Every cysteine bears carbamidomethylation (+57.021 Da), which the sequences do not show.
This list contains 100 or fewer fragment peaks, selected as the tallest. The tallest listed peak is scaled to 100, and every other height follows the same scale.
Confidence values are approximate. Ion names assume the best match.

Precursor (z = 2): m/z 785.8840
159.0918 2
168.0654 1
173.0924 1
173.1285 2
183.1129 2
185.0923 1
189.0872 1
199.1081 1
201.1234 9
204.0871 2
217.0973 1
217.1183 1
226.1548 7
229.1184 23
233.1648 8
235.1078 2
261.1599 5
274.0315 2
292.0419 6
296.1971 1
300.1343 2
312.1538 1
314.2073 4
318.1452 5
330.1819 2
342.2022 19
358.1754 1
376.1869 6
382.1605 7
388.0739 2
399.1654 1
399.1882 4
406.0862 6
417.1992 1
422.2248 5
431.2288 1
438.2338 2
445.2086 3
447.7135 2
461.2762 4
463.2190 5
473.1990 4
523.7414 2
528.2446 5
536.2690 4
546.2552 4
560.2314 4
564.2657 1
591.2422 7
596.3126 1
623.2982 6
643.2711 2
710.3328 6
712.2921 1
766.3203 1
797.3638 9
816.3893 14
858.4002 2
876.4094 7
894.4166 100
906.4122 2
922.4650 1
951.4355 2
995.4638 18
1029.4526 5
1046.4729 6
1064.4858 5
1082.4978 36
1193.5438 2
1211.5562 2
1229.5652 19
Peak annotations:
m/z 185.0923: internal PS
m/z 189.0872: internal ST
m/z 199.1081: internal TP
m/z 201.1234: a2
m/z 217.0973: internal FS-H2O
m/z 217.1183: y2-NH3
m/z 229.1184: b2
m/z 233.1648: internal IF-CO
m/z 235.1078: internal FS
m/z 261.1599: internal IF
m/z 314.2073: a3
m/z 342.2022: b3
m/z 376.1869: internal DIF
m/z 399.1882: y8 2+
m/z 422.2248: y4
m/z 447.7135: y9 2+
m/z 463.2190: internal DIFS
m/z 473.1990: internal PSSSN
m/z 536.2690: y5
m/z 560.2314: internal PSSSNS
m/z 623.2982: y6
m/z 710.3328: y7
m/z 797.3638: y8
m/z 876.4094: y9-H2O
m/z 894.4166: y9
m/z 995.4638: y10
m/z 1064.4858: y11-H2O
m/z 1082.4978: y11
m/z 1211.5562: y12-H2O
m/z 1229.5652: y12
Sequence: IDIFSTPSSSNSTSK
Assignment confidence: 99%
Calculated mass: 1569.7522 Da; Precursor mass error: +0.8 ppm; Backbone bonds with an ion: 10 of 14; Taxon: Mus musculus; Neutral mass: 1569.753 Da

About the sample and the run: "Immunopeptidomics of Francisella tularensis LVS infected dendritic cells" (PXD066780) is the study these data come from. No protease step here; the peptides were measured undigested. Acquisition was done on Q Exactive.